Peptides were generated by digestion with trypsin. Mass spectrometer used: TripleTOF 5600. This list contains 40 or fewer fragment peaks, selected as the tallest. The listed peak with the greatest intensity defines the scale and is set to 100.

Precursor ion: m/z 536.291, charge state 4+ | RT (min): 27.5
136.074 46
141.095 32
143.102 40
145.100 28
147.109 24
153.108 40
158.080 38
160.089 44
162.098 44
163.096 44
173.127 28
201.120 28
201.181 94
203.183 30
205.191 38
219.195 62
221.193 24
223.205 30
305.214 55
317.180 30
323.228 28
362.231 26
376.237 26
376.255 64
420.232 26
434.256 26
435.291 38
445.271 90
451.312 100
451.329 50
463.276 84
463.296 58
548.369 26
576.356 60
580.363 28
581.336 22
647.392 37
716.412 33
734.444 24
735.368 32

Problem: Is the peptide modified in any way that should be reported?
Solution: The answer is yes: an iTRAQ 8-plex tag on the N-terminus and an iTRAQ 8-plex tag on K15.

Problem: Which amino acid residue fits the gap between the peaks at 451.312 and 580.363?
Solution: With a residue mass of 129.043, glutamate (E) matches the gap of 129.051.

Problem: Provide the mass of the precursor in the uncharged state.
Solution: By the relation M = (m/z − 1.00728) × 4, M is 2141.135 Da.

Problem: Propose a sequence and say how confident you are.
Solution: (+304.21)-ASLASLDSNPSTNEK(+304.21)
P(correct): 99%

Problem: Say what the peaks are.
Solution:
  451.312 y1
  580.363 y2
  376.255 b1
  463.276 b2
  576.356 b3
  647.392 b4
  734.444 b5
  445.271 b2-H2O
  716.412 b5-H2O
  435.291 a2
  548.369 a3

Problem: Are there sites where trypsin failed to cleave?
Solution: No, none.